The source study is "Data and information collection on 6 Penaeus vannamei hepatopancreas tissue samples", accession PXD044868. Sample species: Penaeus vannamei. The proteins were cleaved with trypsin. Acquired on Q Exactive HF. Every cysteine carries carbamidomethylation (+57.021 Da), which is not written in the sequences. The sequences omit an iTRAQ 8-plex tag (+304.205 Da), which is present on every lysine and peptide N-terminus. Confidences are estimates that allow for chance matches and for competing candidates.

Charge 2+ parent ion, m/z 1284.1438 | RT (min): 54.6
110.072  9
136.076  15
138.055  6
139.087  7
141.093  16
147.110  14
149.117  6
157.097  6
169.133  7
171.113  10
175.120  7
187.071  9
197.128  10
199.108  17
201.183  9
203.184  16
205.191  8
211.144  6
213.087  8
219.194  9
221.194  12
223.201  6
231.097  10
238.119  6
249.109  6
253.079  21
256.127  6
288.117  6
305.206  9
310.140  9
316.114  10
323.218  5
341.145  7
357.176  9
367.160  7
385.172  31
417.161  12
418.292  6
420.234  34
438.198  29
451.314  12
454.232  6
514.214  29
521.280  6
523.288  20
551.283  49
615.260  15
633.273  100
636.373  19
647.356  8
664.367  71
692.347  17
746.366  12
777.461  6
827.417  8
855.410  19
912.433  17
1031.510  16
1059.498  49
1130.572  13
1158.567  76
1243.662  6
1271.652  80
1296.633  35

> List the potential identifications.
DTGNYGFVLPPDQIIPTGEET (confidence 99%)

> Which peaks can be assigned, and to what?
Imm-Y 136.076, int PT-CO 171.113, int GE 187.071, int PT 199.108, int LP 211.144, int PD 213.087, y2-H2O 231.097, int PTG-H2O 238.119, y2 249.109, int PTG 256.127, int TGE 288.117, int PPD 310.140, int GEE 316.114, int PDQ 341.145, int DQI 357.176, int PTGE 385.172, y4-H2O 417.161, b1 420.234, int PPDQ 438.198, int PTGEE 514.214, b2 521.280, int PPDQI 551.283, y6-H2O 615.260, y6 633.273, int PPDQII 664.367, b4 692.347, y7 746.366, a5 827.417, b5 855.410, b6 912.433, a7 1031.510, b7 1059.498, a8 1130.572, b8 1158.567, a9 1243.662, b9 1271.652, y12 1296.633

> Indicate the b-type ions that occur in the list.
b1, b2, b4, b5, b6, b7, b8 and b9.

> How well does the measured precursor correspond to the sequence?
The calculated m/z comes out at 1284.1446, for an error of -0.6 ppm.